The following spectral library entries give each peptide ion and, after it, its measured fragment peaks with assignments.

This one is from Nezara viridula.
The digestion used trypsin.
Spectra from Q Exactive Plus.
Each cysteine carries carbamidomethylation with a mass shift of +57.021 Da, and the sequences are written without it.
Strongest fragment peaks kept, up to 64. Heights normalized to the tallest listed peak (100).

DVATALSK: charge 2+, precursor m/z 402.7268
{60.045, 2%} [imm S]
{67.193, 1%}
{67.197, 1%}
{70.066, 2%}
{72.081, 11%} [imm V]
{75.056, 1%}
{84.081, 2%} [imm K-NH3]
{86.097, 7%} [imm L/I]
{88.040, 2%} [a1]
{127.087, 5%}
{129.102, 4%} [y1-H2O]
{130.086, 1%} [y1-NH3]
{133.043, 3%}
{136.076, 1%}
{141.066, 2%}
{142.086, 3%}
{147.113, 5%} [y1]
{154.049, 1%}
{159.077, 2%}
{169.061, 2%}
{169.097, 4%}
{170.081, 1%}
{171.076, 1%}
{173.091, 2%} [internal AT]
{175.119, 1%}
{187.108, 100%} [a2]
{189.087, 4%}
{215.102, 21%} [b2]
{215.138, 1%}
{216.135, 2%} [y2-H2O]
{217.082, 3%}
{226.118, 8%} [internal ATA-H2O]
{234.145, 13%} [y2]
{243.134, 1%}
{244.129, 3%} [internal ATA]
{260.197, 1%}
{286.139, 2%} [b3]
{313.150, 1%}
{329.218, 2%} [y3-H2O]
{347.230, 5%} [y3]
{357.212, 2%} [internal ATAL]
{357.249, 2%}
{385.208, 1%}
{418.265, 5%} [y4]
{426.235, 1%}
{444.245, 2%}
{476.273, 1%}
{519.314, 8%} [y5]
{572.340, 4%} [y6-H2O]
{589.355, 3%}
{590.351, 35%} [y6]
Reliability: 99%

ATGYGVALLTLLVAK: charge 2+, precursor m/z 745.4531
{129.102, 12%} [y1-H2O]
{136.076, 35%} [imm Y]
{145.097, 14%} [a2]
{147.113, 4%} [y1]
{155.081, 6%} [b2-H2O]
{173.091, 23%} [b2]
{183.149, 12%}
{193.097, 24%} [internal GY-CO]
{211.143, 6%}
{212.103, 35%} [b3-H2O]
{218.149, 20%} [y2]
{221.092, 6%} [internal GY]
{278.113, 13%} [internal GYG]
{317.217, 13%} [y3]
{328.226, 4%}
{347.171, 7%}
{348.155, 4%}
{349.187, 12%}
{365.181, 33%}
{371.132, 5%}
{377.183, 4%} [internal GYGV]
{413.314, 4%}
{430.301, 18%} [y4]
{450.198, 5%} [b5]
{521.270, 6%} [a6]
{531.260, 21%} [b6-H2O]
{543.387, 7%} [y5]
{549.264, 7%} [b6]
{602.289, 5%} [b7-H2O]
{603.816, 7%}
{625.427, 5%}
{644.435, 21%} [y6]
{650.412, 4%} [y13-H2O^2]
{688.258, 4%}
{724.493, 4%}
{757.521, 36%} [y7]
{758.509, 4%}
{870.602, 43%} [y8]
{941.638, 100%} [y9]
{996.500, 6%}
{1040.699, 18%} [y10]
{1097.728, 64%} [y11]
{1206.632, 11%}
{1317.801, 16%} [y13]
Reliability: 99%

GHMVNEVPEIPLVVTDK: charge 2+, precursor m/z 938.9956
{129.102, 3%} [y1-H2O]
{147.113, 4%} [y1]
{150.067, 2%}
{167.093, 7%} [a2]
{178.061, 9%}
{195.087, 57%} [b2]
{211.143, 5%} [internal IP]
{227.102, 3%} [internal PE]
{244.094, 2%} [internal NE]
{262.139, 5%} [y2]
{308.117, 6%} [b3-H2O]
{310.212, 8%} [internal PLV]
{326.127, 66%} [b3]
{328.126, 3%}
{340.186, 6%} [internal PEI]
{343.160, 5%} [internal VNE]
{363.187, 14%} [y3]
{381.287, 2%}
{397.202, 6%} [a4]
{409.281, 7%} [internal PLVV]
{425.195, 26%} [b4]
{462.255, 16%} [y4]
{474.199, 5%} [internal MVNE]
{510.329, 2%} [internal PLVVT]
{522.215, 2%} [b5-NH3]
{539.237, 10%} [b5]
{550.324, 3%} [internal PEIPL]
{561.322, 7%} [y5]
{573.267, 2%}
{625.354, 4%} [internal PLVVTD]
{633.242, 3%}
{640.290, 4%} [a6]
{649.389, 8%} [internal PEIPLV]
{650.270, 3%} [b6-H2O]
{651.254, 11%} [b6-NH3]
{668.280, 34%} [b6]
{722.327, 5%}
{732.315, 4%}
{739.353, 11%} [a7]
{748.460, 8%}
{749.340, 4%} [b7-H2O]
{750.325, 13%} [b7-NH3]
{753.447, 3%} [y7-H2O]
{767.348, 62%} [b7]
{771.459, 46%} [y7]
{849.509, 2%}
{884.544, 7%} [y8]
{921.475, 6%}
{929.981, 2%} [precursor-H2O^2]
{930.980, 4%}
{964.528, 4%}
{993.445, 2%} [b9]
{1092.632, 4%} [y10-H2O]
{1106.528, 12%} [b10]
{1110.638, 100%} [y10]
{1209.707, 18%} [y11]
{1214.651, 3%}
{1338.750, 8%} [y12]
{1415.721, 3%} [b13]
{1435.776, 3%} [y13-NH3]
{1452.793, 21%} [y13]
{1551.860, 12%} [y14]
{1682.905, 6%} [y15]
{1683.901, 7%} [y15 iso1]
Reliability: 99%

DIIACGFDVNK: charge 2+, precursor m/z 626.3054
{87.056, 3%} [imm N]
{87.100, 2%}
{101.071, 3%}
{110.071, 18%}
{120.081, 12%} [imm F]
{129.102, 30%} [y1-H2O]
{130.086, 8%} [y1-NH3]
{133.043, 3%} [imm C(cam)]
{136.076, 18%}
{147.112, 11%} [y1]
{157.133, 8%} [internal IA-CO]
{175.119, 3%}
{183.112, 3%}
{185.128, 11%} [internal IA]
{185.165, 24%}
{187.107, 2%}
{197.128, 2%}
{200.139, 3%}
{201.123, 100%} [a2]
{213.159, 9%}
{215.138, 7%}
{216.097, 2%}
{221.128, 21%}
{226.117, 6%}
{228.133, 2%}
{229.118, 73%} [b2]
{229.140, 2%}
{232.073, 3%} [internal AC]
{243.133, 6%}
{249.123, 7%}
{261.155, 14%} [y2]
{292.128, 2%}
{294.180, 2%}
{299.686, 16%}
{342.202, 21%} [b3]
{360.223, 9%} [y3]
{413.237, 3%} [b4]
{420.187, 11%} [y7^2]
{430.268, 3%}
{475.247, 10%} [y4]
{480.153, 10%} [internal CGFD]
{517.306, 4%}
{524.281, 3%}
{555.290, 15%}
{556.284, 2%}
{584.377, 3%}
{598.367, 22%}
{611.832, 12%}
{679.337, 28%} [y6]
{697.422, 8%}
{698.428, 17%}
{701.432, 2%}
{711.449, 3%}
{724.362, 8%}
{822.339, 7%} [y7-NH3]
{829.395, 2%}
{839.371, 35%} [y7]
{896.938, 3%}
{910.406, 70%} [y8]
{936.523, 3%}
{1002.514, 17%}
{1023.489, 23%} [y9]
{1038.512, 6%}
{1039.505, 18%}
Reliability: 99%